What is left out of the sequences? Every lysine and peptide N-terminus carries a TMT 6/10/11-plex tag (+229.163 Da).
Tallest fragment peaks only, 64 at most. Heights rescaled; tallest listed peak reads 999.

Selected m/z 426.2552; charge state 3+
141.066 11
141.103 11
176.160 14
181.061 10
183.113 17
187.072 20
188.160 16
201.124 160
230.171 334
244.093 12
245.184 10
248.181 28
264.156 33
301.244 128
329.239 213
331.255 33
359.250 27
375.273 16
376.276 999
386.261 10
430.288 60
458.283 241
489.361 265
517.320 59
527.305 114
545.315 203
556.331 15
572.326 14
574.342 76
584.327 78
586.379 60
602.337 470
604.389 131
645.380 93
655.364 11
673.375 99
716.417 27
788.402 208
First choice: VESGADLK
Match confidence: 0.99
Runners-up: -
Modifications: only the fixed ones; Formula: C50[13C]8H99N11[15N]2O18; Calculated monoisotopic mass: 1275.7440 Da; Mass error: -0.2 ppm; Protein's organism: Drosophila melanogaster; Neutral mass: 1275.744 Da
Fragment ions: 376.276 -> y_1+; 489.361 -> y_2+; 245.184 -> y_2++; 604.389 -> y_3+; 329.239 -> b_1+; 458.283 -> b_2+; 545.315 -> b_3+; 602.337 -> b_4+; 673.375 -> b_5+; 788.402 -> b_6+; 359.250 -> y_1-NH3+; 586.379 -> y_3-H2O+; 527.305 -> b_3-H2O+; 584.327 -> b_4-H2O+; 655.364 -> b_5-H2O+; 301.244 -> a_1+; 430.288 -> a_2+; 517.320 -> a_3+; 574.342 -> a_4+; 645.380 -> a_5+; 187.072 -> int. AD; 244.093 -> int. GAD; 230.171 -> tag ion

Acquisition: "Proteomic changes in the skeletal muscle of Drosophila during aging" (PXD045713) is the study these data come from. The sample originates from Drosophila melanogaster. Digested with trypsin. Measured on Orbitrap Fusion (HCD).